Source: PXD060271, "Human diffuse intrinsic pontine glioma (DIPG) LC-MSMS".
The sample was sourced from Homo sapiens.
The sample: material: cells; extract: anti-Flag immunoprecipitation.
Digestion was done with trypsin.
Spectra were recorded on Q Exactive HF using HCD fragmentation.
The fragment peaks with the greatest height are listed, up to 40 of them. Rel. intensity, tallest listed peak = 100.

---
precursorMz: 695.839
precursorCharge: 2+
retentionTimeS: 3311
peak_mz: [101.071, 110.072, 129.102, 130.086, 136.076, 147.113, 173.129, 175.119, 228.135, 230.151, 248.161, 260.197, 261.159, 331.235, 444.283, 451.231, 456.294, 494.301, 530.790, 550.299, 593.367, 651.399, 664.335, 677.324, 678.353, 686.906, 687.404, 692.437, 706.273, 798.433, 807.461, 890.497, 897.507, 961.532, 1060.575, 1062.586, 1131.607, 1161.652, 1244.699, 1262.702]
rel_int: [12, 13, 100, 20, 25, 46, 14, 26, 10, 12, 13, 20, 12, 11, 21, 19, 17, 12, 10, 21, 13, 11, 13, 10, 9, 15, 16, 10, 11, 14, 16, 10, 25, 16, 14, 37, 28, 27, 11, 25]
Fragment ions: 147.11 [y1 +K] | 248.16 [y2 +T] | 444.28 [y4 +PV] | 129.10 [y1-H2O] | 130.09 [y1-NH3] | 230.15 [y2-H2O] | 101.07 [a1]
Proposed sequence: [Carbamidomethyl]-AEDKEWMPVTK (0.30)
Neutral mass: 1389.663 Da